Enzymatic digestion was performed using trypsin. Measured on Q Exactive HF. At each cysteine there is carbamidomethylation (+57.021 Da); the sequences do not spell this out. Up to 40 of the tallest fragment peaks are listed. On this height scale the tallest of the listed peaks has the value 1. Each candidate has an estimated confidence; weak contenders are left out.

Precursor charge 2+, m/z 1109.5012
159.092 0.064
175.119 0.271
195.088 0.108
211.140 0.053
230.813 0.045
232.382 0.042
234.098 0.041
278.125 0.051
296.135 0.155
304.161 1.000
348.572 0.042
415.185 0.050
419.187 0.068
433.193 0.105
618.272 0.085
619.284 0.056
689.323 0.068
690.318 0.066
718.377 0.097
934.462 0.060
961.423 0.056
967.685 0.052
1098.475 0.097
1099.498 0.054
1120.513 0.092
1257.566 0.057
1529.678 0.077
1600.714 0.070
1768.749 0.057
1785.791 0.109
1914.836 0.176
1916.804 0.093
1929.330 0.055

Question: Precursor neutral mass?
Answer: That works out to 2216.988 Da: (m/z − 1.00728) × 2.

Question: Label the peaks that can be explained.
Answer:
175.119 → y1 +R
304.161 → y2 +E
419.187 → y3 +D
718.377 → y6 +SIV
934.462 → y8 +SE
1120.513 → y10 +GE
1257.566 → y11 +H
1529.678 → y14 +GSQ
1600.714 → y15 +A
1785.791 → y17 +GQ
195.088 → b2 +GH
296.135 → b3 +T
433.193 → b4 +H
618.272 → b6 +GQ
689.323 → b7 +A
961.423 → b10 +GSQ
1098.475 → b11 +H
1914.836 → b19
1768.749 → y17-NH3
278.125 → b3-H2O
415.185 → b4-H2O

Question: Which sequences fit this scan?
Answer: GHTHGQAGSQHGESESIVDER (confidence 99%)

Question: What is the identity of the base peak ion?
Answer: That's y2 at m/z 304.161, in other words the last 2 residues (ER), charge 1+.